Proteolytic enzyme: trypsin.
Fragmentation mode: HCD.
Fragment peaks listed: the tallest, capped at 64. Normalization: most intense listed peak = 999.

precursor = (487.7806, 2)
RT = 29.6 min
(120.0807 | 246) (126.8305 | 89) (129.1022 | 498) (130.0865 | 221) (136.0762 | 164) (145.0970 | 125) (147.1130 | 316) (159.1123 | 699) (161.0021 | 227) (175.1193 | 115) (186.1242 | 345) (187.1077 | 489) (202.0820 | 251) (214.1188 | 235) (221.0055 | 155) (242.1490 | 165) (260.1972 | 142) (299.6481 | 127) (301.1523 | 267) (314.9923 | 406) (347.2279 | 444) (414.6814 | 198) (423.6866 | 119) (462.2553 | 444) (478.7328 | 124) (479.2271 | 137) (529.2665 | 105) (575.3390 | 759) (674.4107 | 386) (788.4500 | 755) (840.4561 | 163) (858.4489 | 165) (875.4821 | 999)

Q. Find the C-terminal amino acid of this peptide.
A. Lysine (K)

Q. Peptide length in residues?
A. It contains 9 residues.

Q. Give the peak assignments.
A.
y1-H2O: 129.10
y1-NH3: 130.09
y1: 147.11
a2: 159.11
int(NV-CO): 186.12
b2: 187.11
int(SN): 202.08
int(NV): 214.12
y2: 260.20
b3: 301.15
y3: 347.23
y4: 462.26
y5: 575.34
y6: 674.41
y7: 788.45
y8-NH3: 858.45
y8: 875.48

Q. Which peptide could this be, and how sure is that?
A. VSNVLDSLK
Confidence in the match: almost certain

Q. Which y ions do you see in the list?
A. y1, y2, y3, y4, y5, y6, y7 and y8.

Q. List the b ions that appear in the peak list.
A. b2 and b3.

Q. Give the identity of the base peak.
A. Peak at m/z 875.4821, assigned y8: the last 8 residues (SNVLDSLK), charge 1+.